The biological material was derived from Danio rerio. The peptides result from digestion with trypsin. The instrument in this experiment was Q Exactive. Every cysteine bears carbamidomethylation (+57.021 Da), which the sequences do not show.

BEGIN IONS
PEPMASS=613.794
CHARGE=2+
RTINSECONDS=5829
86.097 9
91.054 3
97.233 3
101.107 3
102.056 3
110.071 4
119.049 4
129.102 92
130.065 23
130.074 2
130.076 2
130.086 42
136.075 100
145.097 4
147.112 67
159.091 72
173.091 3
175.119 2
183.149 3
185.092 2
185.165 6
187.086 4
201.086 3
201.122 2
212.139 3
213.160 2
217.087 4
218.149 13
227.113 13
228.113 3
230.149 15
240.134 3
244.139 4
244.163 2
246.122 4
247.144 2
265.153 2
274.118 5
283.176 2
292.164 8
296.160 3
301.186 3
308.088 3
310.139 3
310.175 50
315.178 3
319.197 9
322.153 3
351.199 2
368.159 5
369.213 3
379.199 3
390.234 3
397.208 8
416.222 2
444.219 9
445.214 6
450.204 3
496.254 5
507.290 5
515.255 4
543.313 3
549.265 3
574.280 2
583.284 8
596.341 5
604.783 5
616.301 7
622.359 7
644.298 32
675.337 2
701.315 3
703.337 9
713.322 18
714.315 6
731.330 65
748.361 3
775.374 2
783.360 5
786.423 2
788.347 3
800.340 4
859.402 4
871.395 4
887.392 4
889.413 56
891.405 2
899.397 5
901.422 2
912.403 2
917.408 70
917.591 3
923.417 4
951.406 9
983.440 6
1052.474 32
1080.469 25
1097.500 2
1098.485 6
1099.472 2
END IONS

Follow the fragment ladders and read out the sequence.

Neutral precursor mass: 1225.573 Da, from m/z 613.794 at charge 2+.

The y ions, taken from the C-terminus, build up from water plus a proton (19.018):
y1 147.112: +128.094 = K
y2 310.175: +163.063 = Y
y3 496.254: +186.079 = W
y4 583.284: +87.030 = S
y6 783.360: +200.076 = a gap that may be A + E (this step gives no order)
y7 912.403: +129.043 = E
y8 983.440: +71.037 = A
Intact peptide (MH+) less the final y ion: 243.14 = a gap that may be D + K, or R + S (this step gives no order)

Here is the b series, read from the N-terminus and starting from a proton (1.007):
b2 244.139: +243.132 = a gap that may be D + K, or R + S (this step gives no order)
b3 315.178: +71.039 = A
b4 444.219: +129.041 = E
b5 515.255: +71.036 = A
b6 644.298: +129.043 = E
b7 731.330: +87.032 = S
b8 917.408: +186.078 = W
b9 1080.469: +163.061 = Y
From: last b ion; to: whole peptide (MH+ - H2O); difference: 128.10 = K

These singly charged ions give only part of the sequence: (243.132 Da)AEAESWYK.

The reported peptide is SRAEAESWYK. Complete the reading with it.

243.132 Da is SR, whose residues add up to 243.133.
Total: 1225.573 Da calculated, 1225.573 Da from the precursor.

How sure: secure
What each peak is: imm K (101.107), imm E (102.056), y1-H2O (129.102), y1-NH3 (130.086), imm Y (136.075), y1 (147.112), imm W (159.091), int. AE-CO (173.091), int. AE (201.086), b2-NH3 (227.113), b2 (244.139), int. SW-CO (246.122), int. SW (274.118), y2-H2O (292.164), y2 (310.175), b3 (315.178), a4 (416.222), b4 (444.219), b8-H2O^2 (450.204), y3 (496.254), b5 (515.255), y4 (583.284), p-H2O^2 (604.783), a6 (616.301), b6 (644.298), a7 (703.337), b7-H2O (713.322), b7 (731.330), y6 (783.360), a8 (889.413), b8-H2O (899.397), y7 (912.403), b8 (917.408), y8 (983.440), a9 (1052.474), b9 (1080.469)